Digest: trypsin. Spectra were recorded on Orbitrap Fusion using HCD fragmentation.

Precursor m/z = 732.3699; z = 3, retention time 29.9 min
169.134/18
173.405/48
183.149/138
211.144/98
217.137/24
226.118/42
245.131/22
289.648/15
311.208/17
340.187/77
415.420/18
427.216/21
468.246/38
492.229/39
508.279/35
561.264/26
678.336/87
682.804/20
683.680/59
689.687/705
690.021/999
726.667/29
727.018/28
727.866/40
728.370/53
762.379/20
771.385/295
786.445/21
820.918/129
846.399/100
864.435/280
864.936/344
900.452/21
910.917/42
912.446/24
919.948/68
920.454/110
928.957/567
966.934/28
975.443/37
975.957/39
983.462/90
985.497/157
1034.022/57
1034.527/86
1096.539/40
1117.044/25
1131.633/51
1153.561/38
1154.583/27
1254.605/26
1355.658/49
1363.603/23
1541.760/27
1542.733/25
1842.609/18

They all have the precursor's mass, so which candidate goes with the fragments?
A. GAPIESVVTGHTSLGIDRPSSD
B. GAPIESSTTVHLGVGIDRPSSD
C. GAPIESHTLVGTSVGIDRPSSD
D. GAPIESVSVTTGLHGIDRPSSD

GAPIESVSVTTGLHGIDRPSSD, candidate D.

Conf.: high
Explained peaks:
y5	561.264
y8	846.399
y9	983.462
y9^2	492.229
y10	1096.539
y11	1153.561
y12	1254.605
y13	1355.658
y13^2	678.336
y14^2	727.866
y15	1541.760
y15^2	771.385
y16^2	820.918
y17^2	864.435
y18^2	928.957
y19^2	985.497
y20^2	1034.022
y20^3	689.687
b3	226.118
b5	468.246
y15-H2O^2	762.379
y18-H2O^2	919.948
int PI-CO	183.149
int PI	211.144
int PIE	340.187
int PIES	427.216
y20^3 iso1	690.021
y14^2 iso1	728.370
y17^2 iso1	864.936
y18-H2O^2 iso1	920.454
y20^2 iso1	1034.527